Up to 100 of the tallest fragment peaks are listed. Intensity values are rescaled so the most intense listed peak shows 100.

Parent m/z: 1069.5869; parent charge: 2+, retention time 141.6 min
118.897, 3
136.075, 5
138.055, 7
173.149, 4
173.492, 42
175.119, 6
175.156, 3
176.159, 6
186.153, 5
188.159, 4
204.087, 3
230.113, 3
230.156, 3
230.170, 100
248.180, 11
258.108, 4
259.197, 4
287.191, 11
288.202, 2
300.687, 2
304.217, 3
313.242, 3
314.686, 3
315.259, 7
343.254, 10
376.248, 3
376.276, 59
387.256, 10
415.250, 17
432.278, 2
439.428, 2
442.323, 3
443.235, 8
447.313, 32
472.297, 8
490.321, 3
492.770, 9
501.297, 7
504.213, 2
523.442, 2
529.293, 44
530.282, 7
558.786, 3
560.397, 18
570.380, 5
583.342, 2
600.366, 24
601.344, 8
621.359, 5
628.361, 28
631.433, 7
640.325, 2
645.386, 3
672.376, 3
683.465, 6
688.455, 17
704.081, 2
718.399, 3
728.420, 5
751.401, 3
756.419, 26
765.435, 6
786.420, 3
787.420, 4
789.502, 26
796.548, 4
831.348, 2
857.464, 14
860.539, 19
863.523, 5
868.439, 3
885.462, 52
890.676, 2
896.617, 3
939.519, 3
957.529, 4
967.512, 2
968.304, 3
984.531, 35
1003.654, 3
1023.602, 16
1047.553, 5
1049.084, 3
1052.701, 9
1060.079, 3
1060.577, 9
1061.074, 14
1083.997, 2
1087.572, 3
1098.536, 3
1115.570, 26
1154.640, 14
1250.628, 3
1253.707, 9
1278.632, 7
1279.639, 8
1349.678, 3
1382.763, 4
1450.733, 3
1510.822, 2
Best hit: [TMT6plex]-GQNVQQ[Deamidated]VMYATGALAK[TMT6plex]
Probability: 99%
Molecular formula: C88[13C]8H158N22[15N]2O28S | Monoisotopic mass: 2137.1607 Da | Error: -0.7 ppm | Bonds covered: 15 of 15 | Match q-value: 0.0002 | Precursor neutral mass: 2137.159 Da
Labelled peaks: imm(Y) = 136.075, int(ATG) = 230.113, cleaved tag = 230.170, int(QQ[Deamidated]) = 258.108, a1 = 259.197, b1 = 287.191, y1 = 376.276, a2 = 387.256, b2 = 415.250, y2 = 447.313, a3 = 501.297, b3 = 529.293, y3 = 560.397, a4 = 600.366, b4 = 628.361, y4 = 631.433, y5 = 688.455, a5 = 728.420, b5 = 756.419, y6 = 789.502, a6 = 857.464, y7 = 860.539, b6-NH3 = 868.439, b6 = 885.462, b7-NH3 = 967.512, b7 = 984.531, y8 = 1023.602, precursor-H2O^2 = 1060.577, precursor-NH3^2 = 1061.074, a8 = 1087.572, b8-NH3 = 1098.536, b8 = 1115.570, y9 = 1154.640, y10 = 1253.707, b9 = 1278.632, b9 isotope = 1279.639, b10 = 1349.678, y11 = 1382.763, y12 = 1510.822

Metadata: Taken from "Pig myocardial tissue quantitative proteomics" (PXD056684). The sample originates from Sus scrofa domesticus. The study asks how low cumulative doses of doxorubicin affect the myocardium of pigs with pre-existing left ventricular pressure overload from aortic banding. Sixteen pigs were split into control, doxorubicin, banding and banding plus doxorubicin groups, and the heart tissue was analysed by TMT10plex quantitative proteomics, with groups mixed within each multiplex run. Digested with trypsin. Mass spectrometer Orbitrap Fusion, fragmentation HCD.